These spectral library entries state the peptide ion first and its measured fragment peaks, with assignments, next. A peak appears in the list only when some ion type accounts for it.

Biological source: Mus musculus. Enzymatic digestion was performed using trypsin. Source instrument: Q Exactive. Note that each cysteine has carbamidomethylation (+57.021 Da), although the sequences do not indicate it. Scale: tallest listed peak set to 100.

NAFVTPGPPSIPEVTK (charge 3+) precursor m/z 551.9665
130.086:12 (y(1)-NH3); 147.113:12 (y(1))
155.082:9 (PG internal); 158.093:29 (a(2))
171.112:6 (TP-CO internal); 186.087:12 (b(2))
199.107:11 (TP internal); 219.149:10 (FV-CO internal)
227.102:26 (PE internal); 247.144:7 (FV internal)
248.160:12 (y(2)); 326.171:21 (PEV internal)
333.156:50 (b(3)); 347.228:21 (y(3))
432.223:10 (b(4)); 435.748:8 (y(8)++)
484.276:33 (y(9)++); 533.271:11 (b(5))
555.313:7 (y(5)-H2O); 573.324:100 (y(5))
621.325:7 (PPSIPE internal); 686.409:9 (y(6))
870.491:66 (y(8)); 967.551:17 (y(9))
Posterior probability: 0.99